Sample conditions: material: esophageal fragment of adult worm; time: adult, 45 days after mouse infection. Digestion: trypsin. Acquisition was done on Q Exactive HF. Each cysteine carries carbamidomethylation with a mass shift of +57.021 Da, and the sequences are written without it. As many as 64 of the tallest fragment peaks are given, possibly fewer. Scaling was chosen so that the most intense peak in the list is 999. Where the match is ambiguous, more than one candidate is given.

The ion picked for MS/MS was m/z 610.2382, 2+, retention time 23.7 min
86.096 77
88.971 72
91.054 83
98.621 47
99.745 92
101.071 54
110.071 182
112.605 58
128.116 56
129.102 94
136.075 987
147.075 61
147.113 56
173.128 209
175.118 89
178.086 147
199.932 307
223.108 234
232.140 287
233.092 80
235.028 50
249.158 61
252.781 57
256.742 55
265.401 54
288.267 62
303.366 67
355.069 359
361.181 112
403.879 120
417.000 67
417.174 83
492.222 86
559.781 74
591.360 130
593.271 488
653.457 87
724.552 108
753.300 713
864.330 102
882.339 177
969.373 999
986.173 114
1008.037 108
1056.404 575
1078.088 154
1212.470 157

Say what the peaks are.
175.118  y1
232.140  y2
361.181  y3
492.222  y4
593.271  y5
753.300  y6
882.339  y7
969.373  y8
1056.404  y9
864.330  y7-H2O
233.092  b2-H2O
223.108  a2
136.075  imm(Y)

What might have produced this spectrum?
YSSECTMEGR
Posterior probability: 0.99
Other contenders: n/a

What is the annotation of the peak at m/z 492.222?
For m/z 492.222, the assignment is y4: the last 4 residues (MEGR), charge 1+.

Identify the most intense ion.
m/z 969.373: y8, the last 8 residues (SECTMEGR), charge 1+.

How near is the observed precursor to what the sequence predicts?
The computed m/z is 610.2395; the error is therefore -2.2 ppm.

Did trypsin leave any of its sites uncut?
Missed cleavages: none.